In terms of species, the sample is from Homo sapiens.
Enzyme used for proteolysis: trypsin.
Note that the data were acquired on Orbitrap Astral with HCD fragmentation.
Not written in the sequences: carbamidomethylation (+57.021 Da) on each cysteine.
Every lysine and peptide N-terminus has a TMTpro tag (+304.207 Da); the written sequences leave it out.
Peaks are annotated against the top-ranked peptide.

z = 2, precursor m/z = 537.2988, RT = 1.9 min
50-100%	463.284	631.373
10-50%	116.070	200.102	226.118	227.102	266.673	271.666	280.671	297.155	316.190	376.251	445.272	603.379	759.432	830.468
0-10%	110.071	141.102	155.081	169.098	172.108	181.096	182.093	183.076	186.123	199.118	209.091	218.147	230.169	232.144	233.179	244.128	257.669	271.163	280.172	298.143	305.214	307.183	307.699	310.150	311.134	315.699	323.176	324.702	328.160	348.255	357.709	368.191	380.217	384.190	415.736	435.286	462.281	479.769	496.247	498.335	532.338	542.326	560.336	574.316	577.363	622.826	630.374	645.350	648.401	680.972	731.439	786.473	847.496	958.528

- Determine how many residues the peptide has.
  The peptide has 8 residues.

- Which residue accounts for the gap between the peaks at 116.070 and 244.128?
  The observed gap, 128.058, agrees with the residue mass of glutamine (Q), 128.059.

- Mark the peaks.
  y1+ +P = 116.070, y2+ +Q = 244.128, b1+ +A = 376.251, b2+ +S = 463.284, b3+ +P = 560.336, b4+ +A = 631.373, b5+ +Q = 759.432, b6+ +A = 830.468, b7+ +Q = 958.528, y2-H2O+ = 226.118, y2-NH3+ = 227.102, y3-H2O+ = 297.155, y3-NH3+ = 298.143, b2-H2O+ = 445.272, b3-H2O+ = 542.326, a1+ = 348.255, a2+ = 435.286, a3+ = 532.338, a4+ = 603.379, a5+ = 731.439, internal PA-CO = 141.102, internal PA = 169.098, internal AQ-CO = 172.108, internal AQ = 200.102, internal QAQ = 328.160, internal PAQA = 368.191, internal SPAQ = 384.190, internal PAQAQ = 496.247, cleaved tag = 305.214

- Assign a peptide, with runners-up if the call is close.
  1. ASPAQAQP (very strong)

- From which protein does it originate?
  Isoform IB of Synapsin-1 (SYN1, P17600-2), residues 662 to 669.

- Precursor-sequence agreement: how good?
  The m/z should be 537.2992 in theory, so the error is -0.7 ppm.

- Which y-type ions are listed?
  y1 and y2.

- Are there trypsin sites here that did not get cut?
  None present.